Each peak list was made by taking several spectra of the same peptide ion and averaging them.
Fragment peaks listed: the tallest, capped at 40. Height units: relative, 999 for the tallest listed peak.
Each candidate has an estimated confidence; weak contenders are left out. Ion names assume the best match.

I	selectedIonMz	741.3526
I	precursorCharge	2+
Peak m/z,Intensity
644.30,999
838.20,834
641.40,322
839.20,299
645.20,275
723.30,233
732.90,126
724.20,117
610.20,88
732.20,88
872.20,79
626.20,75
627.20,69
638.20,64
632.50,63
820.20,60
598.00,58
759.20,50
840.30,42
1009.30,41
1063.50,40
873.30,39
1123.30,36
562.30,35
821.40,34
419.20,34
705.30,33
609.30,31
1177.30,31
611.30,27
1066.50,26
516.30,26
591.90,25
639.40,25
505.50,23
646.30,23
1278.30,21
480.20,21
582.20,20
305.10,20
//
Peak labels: 305.10 = y3; 419.20 = y4; 644.30 = y6; 759.20 = y7; 872.20 = y8; 1009.30 = y9; 1066.50 = y10; 1123.30 = y11; 562.30 = y11++; 641.40 = y13++; 610.20 = b7; 723.30 = b8; 838.20 = b9; 1063.50 = b11; 1177.30 = b12; 1278.30 = b13; 626.20 = y6-H2O; 705.30 = b8-H2O; 820.20 = b9-H2O; 582.20 = a7; 732.20 = precursor-H2O++; 611.30 = b7 iso1; 645.20 = y6 iso1; 724.20 = b8 iso1; 839.20 = b9 iso1; 873.30 = y8 iso1
Matches:
1. AESAGGHLDPQNTGK (very strong, 99%)
Modified residues: none; Elemental formula: C60H96N20O24; Calculated mass: 1480.6906 Da; Intensity explained: 86%; From protein: Superoxide dismutase [Cu-Zn] (sodC, P0AGD1); Position in protein: 86-100; Organism: Escherichia coli

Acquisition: The sample analysed here came from Escherichia coli. Peptides were fragmented with CID. Fragment m/z values are accurate only to about 0.5.